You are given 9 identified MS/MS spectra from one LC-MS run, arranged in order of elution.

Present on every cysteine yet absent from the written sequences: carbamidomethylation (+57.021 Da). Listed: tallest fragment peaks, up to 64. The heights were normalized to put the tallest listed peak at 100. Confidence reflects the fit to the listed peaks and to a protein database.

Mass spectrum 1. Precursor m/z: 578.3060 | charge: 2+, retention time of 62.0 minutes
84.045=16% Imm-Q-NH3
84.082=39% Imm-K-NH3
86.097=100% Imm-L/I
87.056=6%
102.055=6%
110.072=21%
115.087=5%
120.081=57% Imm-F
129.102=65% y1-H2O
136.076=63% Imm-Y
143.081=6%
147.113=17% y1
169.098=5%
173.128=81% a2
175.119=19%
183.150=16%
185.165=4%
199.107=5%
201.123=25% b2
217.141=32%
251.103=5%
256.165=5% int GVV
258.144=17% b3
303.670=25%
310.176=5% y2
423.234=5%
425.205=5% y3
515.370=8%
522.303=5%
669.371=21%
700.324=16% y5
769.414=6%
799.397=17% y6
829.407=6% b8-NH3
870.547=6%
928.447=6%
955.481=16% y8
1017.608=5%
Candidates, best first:
* SIGVVFQDYK: 0.99
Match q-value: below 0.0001
Protein: Cell division ATP-binding protein FtsE (ftsE, A0AAX1K3Y1)
Location: 82-91
Precursor neutral mass: 1154.597 Da

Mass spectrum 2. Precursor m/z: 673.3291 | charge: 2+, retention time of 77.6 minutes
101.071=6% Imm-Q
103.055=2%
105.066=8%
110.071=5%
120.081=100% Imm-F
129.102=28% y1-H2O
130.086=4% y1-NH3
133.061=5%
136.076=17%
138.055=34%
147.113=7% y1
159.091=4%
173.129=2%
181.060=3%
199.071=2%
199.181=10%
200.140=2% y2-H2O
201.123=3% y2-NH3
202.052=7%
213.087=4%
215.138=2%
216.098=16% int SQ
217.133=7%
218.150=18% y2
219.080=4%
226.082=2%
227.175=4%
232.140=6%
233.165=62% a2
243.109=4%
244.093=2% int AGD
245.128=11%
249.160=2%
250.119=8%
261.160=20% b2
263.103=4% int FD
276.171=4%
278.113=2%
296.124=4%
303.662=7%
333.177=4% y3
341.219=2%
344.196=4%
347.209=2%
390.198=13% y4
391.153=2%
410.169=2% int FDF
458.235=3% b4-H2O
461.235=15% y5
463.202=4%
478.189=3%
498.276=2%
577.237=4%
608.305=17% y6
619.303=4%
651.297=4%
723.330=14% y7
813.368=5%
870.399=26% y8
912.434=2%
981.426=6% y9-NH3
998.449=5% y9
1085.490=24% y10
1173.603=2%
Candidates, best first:
* FLSQFDFAGDAK: 0.90
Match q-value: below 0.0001
Protein: Dipeptidase PepV (pepV, A0AAX1K3M4)
Location: 287-298
Precursor neutral mass: 1344.644 Da

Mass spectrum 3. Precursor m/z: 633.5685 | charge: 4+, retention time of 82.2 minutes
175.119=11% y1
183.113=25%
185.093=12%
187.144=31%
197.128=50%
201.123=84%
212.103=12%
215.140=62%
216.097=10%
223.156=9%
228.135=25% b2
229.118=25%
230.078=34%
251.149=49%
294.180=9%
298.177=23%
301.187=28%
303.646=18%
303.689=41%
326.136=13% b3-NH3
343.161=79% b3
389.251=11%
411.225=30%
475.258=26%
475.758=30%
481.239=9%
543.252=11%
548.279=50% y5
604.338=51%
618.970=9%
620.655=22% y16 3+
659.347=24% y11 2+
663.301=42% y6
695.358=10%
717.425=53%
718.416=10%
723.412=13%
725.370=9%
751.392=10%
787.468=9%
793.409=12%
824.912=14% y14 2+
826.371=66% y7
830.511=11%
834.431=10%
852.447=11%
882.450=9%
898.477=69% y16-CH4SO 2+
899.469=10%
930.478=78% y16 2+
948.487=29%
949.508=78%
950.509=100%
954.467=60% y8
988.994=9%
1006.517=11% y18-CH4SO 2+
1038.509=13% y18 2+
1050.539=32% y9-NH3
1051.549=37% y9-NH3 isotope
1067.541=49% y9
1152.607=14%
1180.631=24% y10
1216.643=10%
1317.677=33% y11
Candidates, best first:
* INDLTDPNM(ox)LAHLLKYDSTQGR: 0.99
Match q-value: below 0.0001
Protein: Glyceraldehyde-3-phosphate dehydrogenase (gapC, Q8DVV3)
Location: 32-53
Precursor neutral mass: 2530.245 Da
Probably mixed in: ELTPIKEQEIISQLTR (3+), giving 389.251 y3 | 604.338 y5 | 717.425 y6 | 830.511 y7

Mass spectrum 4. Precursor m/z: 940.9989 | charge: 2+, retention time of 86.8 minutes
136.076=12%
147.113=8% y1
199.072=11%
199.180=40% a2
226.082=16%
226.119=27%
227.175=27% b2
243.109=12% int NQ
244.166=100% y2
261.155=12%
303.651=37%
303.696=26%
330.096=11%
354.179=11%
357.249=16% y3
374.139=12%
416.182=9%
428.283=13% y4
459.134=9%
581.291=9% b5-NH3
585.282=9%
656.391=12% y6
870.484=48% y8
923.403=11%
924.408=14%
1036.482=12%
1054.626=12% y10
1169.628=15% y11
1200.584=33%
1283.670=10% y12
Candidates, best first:
* ILENQNDLADVEVALPK: 0.99
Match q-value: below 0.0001
Protein: ATP-dependent helicase/nuclease subunit A (addA, Q8DT76)
Location: 771-787
Precursor neutral mass: 1879.983 Da

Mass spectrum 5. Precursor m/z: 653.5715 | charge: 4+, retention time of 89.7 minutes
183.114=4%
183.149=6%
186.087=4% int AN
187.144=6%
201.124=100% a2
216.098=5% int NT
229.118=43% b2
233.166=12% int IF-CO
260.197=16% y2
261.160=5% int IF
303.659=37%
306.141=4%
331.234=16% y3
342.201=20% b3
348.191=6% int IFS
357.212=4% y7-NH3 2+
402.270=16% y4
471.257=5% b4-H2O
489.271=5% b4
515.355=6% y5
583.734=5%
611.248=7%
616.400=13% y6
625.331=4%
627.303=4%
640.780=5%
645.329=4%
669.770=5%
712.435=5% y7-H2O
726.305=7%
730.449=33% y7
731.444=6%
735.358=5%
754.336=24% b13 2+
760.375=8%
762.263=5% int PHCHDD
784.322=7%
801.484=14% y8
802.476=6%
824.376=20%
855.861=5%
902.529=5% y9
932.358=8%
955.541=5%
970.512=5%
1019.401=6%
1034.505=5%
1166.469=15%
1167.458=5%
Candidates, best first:
* DIIFSPHCHDDLGMATANTLAAIK: 0.99
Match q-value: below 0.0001
Protein: 2-isopropylmalate synthase (leuA, A0AAX1K392)
Location: 195-218
Precursor neutral mass: 2610.257 Da

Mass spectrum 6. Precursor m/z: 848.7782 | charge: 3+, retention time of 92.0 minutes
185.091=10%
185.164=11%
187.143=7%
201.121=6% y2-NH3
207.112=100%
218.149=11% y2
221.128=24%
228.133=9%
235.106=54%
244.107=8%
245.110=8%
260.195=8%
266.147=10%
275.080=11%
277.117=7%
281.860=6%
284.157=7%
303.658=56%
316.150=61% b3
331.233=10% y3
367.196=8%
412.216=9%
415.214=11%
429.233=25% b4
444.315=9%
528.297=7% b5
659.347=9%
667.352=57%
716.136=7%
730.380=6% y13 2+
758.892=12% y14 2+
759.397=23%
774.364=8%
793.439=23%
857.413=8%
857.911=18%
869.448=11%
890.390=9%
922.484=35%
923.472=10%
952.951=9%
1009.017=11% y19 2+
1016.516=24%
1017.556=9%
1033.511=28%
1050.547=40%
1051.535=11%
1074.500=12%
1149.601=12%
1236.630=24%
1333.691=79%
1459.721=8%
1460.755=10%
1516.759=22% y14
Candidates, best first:
* SDLIVLCGGLGPTEDDLTKQTLAK: 0.90
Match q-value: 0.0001
Protein: Putative competence-damage inducible protein (cinA, Q8DRX2)
Location: 60-83
Precursor neutral mass: 2543.313 Da

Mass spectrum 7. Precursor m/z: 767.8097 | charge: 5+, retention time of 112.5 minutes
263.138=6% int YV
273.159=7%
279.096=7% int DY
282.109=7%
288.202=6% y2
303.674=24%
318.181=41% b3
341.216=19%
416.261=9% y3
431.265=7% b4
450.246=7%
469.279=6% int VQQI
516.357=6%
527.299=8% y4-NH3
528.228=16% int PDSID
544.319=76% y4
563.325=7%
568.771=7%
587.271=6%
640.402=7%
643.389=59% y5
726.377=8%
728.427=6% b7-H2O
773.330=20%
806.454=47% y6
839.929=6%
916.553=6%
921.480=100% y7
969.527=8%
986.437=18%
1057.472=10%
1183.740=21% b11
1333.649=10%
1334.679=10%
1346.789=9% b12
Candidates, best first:
* GLFLLTTKPVLYVANVDEDKVADPDSIDYVQQIR: 0.90
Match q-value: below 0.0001
Protein: Ribosome-binding ATPase YchF (ychF, A0AAX1K1Y5)
Location: 198-231
Precursor neutral mass: 3834.012 Da

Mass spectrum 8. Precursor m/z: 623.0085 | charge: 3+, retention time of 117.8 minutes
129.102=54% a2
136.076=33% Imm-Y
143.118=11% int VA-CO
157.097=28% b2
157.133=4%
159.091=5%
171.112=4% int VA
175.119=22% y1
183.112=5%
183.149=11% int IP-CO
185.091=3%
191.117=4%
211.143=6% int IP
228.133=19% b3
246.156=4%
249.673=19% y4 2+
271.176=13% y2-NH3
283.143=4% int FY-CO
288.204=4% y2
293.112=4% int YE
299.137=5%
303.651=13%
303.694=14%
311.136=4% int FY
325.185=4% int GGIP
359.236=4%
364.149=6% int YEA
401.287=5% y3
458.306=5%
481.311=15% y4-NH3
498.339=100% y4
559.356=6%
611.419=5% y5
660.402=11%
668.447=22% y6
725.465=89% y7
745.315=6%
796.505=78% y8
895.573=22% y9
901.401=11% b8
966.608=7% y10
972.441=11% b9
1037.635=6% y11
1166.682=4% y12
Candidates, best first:
* GVAFYYEAAVAGGIPILR: 0.99
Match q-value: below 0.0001
Protein: Homoserine dehydrogenase (IGS65_003390, A0AAX1K4B2)
Location: 124-141
Precursor neutral mass: 1866.004 Da

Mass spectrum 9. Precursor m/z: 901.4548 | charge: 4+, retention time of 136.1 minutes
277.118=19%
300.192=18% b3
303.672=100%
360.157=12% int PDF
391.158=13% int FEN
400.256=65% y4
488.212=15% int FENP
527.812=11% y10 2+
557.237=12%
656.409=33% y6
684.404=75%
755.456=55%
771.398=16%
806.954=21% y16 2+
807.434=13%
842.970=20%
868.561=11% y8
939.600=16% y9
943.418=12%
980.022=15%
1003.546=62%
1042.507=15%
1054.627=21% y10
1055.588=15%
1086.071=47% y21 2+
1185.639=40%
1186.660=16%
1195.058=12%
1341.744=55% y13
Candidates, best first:
* TVVWNGPMGVFENPDFQAGTIGVMDAIVKQPGVK with an M+1 precursor: 0.90
Precursor neutral mass: 3601.790 Da (M+1 peak)

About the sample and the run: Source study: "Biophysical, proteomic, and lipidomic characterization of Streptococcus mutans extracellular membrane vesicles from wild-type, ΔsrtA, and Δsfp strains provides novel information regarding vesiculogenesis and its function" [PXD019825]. Organism: Streptococcus mutans serotype C. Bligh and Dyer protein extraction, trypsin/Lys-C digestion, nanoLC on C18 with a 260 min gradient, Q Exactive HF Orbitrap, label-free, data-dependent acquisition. Sample conditions: material: cytoplasmic membrane; medium: Terleckyj defined medium; genotype: wild type. The digesting enzyme was trypsin. What were the spectra measured on? Q Exactive HF.